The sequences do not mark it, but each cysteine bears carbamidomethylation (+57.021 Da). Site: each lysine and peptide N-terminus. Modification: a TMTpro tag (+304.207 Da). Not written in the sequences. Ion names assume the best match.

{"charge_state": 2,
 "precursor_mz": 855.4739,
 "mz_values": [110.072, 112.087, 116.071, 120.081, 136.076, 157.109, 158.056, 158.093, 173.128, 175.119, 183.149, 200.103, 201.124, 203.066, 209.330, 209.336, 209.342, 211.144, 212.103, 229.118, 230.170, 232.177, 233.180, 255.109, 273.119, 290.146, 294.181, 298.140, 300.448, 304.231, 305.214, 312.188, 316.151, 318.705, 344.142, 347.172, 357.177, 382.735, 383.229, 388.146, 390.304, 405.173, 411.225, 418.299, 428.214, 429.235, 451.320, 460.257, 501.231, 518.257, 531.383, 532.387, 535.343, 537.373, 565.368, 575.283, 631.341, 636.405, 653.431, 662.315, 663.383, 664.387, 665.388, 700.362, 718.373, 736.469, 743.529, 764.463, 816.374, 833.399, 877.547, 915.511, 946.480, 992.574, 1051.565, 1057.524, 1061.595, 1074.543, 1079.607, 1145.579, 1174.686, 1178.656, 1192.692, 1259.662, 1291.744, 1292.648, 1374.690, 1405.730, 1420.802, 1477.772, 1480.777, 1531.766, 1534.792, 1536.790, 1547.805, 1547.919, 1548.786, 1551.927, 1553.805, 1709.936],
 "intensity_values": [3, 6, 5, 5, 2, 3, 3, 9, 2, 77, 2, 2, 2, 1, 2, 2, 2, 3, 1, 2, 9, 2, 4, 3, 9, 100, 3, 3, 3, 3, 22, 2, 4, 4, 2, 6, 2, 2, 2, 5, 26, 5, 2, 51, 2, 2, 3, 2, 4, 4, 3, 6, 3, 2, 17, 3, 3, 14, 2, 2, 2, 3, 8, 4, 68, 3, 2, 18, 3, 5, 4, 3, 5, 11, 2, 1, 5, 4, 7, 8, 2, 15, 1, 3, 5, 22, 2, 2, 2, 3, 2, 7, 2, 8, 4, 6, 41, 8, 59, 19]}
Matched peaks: 290.146 y2 | 175.119 y1 | 718.373 y6 | 418.299 b1 | 390.304 a1 | 305.214 cleaved tag | 1292.648 y11 | 1709.936 prec | 764.463 b4 | 565.368 b2 | 636.405 b3 | 992.574 b6 | 273.119 y2-NH3 | 158.093 y1-NH3 | 1145.579 y10 | 1079.607 b7 | 347.172 int(FAQ) | 112.087 imm. R-NH3 | 1061.595 b7-H2O | 405.173 y3 | 120.081 imm. F | 388.146 y3-NH3 | 833.399 y7 | 946.480 y8 | 518.257 y4 | 1074.543 y9 | 501.231 y4-NH3 | 700.362 y6-H2O | 316.151 int(LDS) | 877.547 b5 | 157.109 y1-H2O | 631.341 y5 | 736.469 a4 | 816.374 y7-NH3 | 298.140 int(LDS-H2O) | 200.103 int(AQ) | 1174.686 b8-H2O | 201.124 int(SI) | 537.373 a2 | 173.128 int(SI-CO) | 357.177 int(QLD) | 460.257 int(FAQL) | 429.235 int(LDSI) | 1420.802 b10 | 229.118 int(LD) | 428.214 int(AQLD) | 1192.692 b8 | 203.066 int(DS) | 1057.524 y9-NH3
Peptide call: IFAQLDSIIDDR
Certainty: 0.99
Formula: C70[13C]7H125N17[15N]2O24; Calculated mass: 1708.9320 Da; Intensity explained: 68%; Backbone bonds with an ion: 11 of 11; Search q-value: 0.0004; Species: Homo sapiens; Residues the ladder does not order: none

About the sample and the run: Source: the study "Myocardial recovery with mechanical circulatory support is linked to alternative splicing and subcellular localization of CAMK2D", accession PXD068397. The origin of the sample is Homo sapiens. Protease: trypsin. For these measurements the instrument was Q Exactive HF-X. These are deconvoluted peaks, so an ion of higher charge, the precursor included, can appear at its 1+ m/z.